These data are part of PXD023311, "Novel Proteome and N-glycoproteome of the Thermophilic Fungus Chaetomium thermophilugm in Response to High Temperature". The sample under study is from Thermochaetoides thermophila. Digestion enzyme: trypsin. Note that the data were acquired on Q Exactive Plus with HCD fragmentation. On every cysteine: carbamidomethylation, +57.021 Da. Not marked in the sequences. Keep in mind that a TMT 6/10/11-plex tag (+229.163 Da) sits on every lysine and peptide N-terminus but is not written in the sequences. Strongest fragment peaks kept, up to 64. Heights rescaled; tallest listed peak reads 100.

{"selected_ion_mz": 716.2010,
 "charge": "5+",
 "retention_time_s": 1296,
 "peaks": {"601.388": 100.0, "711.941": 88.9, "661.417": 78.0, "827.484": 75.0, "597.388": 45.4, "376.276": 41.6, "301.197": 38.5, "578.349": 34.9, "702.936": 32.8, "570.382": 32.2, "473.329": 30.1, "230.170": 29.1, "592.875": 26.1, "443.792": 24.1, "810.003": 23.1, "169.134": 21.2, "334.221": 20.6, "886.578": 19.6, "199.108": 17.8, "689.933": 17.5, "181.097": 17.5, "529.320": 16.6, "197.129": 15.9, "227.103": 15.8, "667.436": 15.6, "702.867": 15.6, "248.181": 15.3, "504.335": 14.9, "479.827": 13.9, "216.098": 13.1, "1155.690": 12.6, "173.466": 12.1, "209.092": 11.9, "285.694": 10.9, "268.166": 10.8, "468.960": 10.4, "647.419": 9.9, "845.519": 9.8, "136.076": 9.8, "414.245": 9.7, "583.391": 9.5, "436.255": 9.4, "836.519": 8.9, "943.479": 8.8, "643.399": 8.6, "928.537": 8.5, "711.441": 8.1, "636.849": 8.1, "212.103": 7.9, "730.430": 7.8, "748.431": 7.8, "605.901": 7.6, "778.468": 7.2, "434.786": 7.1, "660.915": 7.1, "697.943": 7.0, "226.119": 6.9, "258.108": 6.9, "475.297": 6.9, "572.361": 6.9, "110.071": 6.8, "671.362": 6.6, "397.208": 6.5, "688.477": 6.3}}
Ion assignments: y1 +K (376.276); y2 +Q (504.335); y3 +P (601.388); y3++ (301.197); y4 +E (730.430); y5 +P (827.484); y5++ (414.245); y6 +T (928.537); b2 +KT (688.477); b4 +PT (886.578); b4++ (443.792); b7++ +PPL (597.388); b8++ +Q (661.417); b9++ +T (711.941); b11++ +PV (810.003); b12++ +A (845.519); b4-H2O++ (434.786); b9-H2O++ (702.936); b12-H2O++ (836.519); int PV-CO (169.134); int TP-H2O (181.097); int PV (197.129); int TP (199.108); int PE-H2O (209.092); int SQ (216.098); int PQ (226.119); int PE (227.103); int AEG (258.108); int PVA (268.166); int TPTP (397.208); int PPLQ (436.255); tag ion (230.170)
Potential peptides:
#1 KTPTPPLQTPVAEGASSQSQNATPEPQK, strong
Chemical formula: C147[13C]12H261N38[15N]3O51 | Calculated monoisotopic mass: 3575.9404 Da | Bonds covered: 13 of 27 | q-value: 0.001 | Protein: Maintenance of telomere capping protein 1 (CTHT_0074470, G0SI47) | Position in protein: 100-127 | Species: Chaetomium thermophilum | Stretches of unproven order: K1-T2, P3-T4, P5-L7, P10-V11, E13-A22